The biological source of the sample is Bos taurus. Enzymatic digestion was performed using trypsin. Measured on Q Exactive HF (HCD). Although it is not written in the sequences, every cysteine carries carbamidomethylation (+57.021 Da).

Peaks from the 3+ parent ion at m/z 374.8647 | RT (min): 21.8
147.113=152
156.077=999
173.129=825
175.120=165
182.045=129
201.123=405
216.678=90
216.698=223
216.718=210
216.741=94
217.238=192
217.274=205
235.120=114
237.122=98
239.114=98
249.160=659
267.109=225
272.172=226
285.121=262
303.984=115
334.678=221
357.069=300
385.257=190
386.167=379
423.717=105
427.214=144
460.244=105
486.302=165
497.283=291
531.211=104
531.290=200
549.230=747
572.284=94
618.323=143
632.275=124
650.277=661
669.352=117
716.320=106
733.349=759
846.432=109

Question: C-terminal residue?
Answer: Lysine [K].

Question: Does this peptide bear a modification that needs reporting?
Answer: No, none to report.

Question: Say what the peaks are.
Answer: y1 +K at 147.113 | y5 at 618.323 | y6 +D at 733.349 | y7 +I at 846.432 | y7(2+) at 423.717 | b6-H2O at 716.320 | a2 at 249.160

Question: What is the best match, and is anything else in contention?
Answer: IYIDDNNKK
How sure: 0.99
Other contenders: none

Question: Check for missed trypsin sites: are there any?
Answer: n = 1; after K8.

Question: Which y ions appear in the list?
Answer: y1, y5, y6 and y7.

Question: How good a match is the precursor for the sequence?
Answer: +0.5 ppm, based on a calculated m/z of 374.8645.

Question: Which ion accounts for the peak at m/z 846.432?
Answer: Peak m/z 846.432 -> y7: the last 7 residues (IDDNNKK), charge 1+.